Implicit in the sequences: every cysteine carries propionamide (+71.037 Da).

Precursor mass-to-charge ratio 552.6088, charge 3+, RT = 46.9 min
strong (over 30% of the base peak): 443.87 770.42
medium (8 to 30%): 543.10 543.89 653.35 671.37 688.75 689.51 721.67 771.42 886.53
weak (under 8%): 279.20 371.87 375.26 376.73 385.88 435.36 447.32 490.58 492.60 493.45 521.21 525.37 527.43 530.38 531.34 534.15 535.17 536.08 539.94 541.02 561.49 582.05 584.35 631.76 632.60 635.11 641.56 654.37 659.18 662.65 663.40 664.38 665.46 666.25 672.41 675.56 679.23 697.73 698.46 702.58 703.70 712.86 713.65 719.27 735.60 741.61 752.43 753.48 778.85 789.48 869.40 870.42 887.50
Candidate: DAKPDGSVPNNWISR
Match probability: 99%
Other contenders: -
Bond coverage: 7 of 14 | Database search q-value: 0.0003 | From protein: Trehalose-6-phosphate hydrolase (treA, Q184S7) | Species: Clostridioides difficile
What each peak is: 443.87 (y7++); 770.42 (b8+); 886.53 (y7+); 771.42 (b8+ isotope); 671.37 (b7+ or y12++); 688.75 (b13-H2O++); 653.35 (b7-H2O+); 735.60 (y13++); 887.50 (y7+ isotope); 375.26 (y3+); 493.45 (y8++); 584.35 (b6+); 385.88 (b8++); 561.49 (y4+); 789.48 (y6+)

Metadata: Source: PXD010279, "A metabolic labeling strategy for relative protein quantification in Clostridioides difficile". Organism: Clostridioides difficile 630. Cytosolic protein from sonicated cells, 14N sample mixed 1:1 with 15N heavy standard, SDS-PAGE with 10 gel slices, in-gel trypsin digestion, iRT peptides; nanoLC C18 80 min gradient, LTQ Orbitrap Velos Pro, top-20 DDA. Sample conditions: strain: 630Δerm; material: cells; extract: cytosolic protein fraction; medium: brain heart infusion (BHI) complex medium; time: late exponential phase; internal standard: 15N-labelled cells grown on 15N-CDCM. Enzymatic digestion was performed using trypsin. Spectra from LTQ Orbitrap Velos, fragmentation method CID. Fragment tolerance: 0.5 m/z.